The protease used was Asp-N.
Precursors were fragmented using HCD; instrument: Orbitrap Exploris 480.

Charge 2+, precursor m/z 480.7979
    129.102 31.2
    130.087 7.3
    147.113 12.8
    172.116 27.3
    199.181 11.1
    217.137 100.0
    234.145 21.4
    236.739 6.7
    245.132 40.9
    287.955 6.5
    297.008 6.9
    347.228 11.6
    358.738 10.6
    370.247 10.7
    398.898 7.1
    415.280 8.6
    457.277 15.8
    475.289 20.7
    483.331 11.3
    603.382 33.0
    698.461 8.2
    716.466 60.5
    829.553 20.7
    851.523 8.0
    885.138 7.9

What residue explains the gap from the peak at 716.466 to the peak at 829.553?
Delta = 113.087; match: leucine or isoleucine (L/I) (residue mass 113.084).

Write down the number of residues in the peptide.
Its length is 8 residues.

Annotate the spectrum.
147.113 = y1+, 234.145 = y2+, 347.228 = y3+, 475.289 = y4+, 603.382 = y5+, 716.466 = y6+, 358.738 = y6++, 829.553 = y7+, 415.280 = y7++, 245.132 = b2+, 129.102 = y1-H2O+, 130.087 = y1-NH3+, 457.277 = y4-H2O+, 698.461 = y6-H2O+, 217.137 = a2+, 370.247 = internal-IKQ, 483.331 = internal-LIKQ

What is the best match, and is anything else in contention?
MLIKQLSK
Confidence in the match: near certain

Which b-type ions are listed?
b2.

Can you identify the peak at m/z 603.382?
m/z 603.382 is labelled y5+, which refers to the last 5 residues (KQLSK), charge 1+.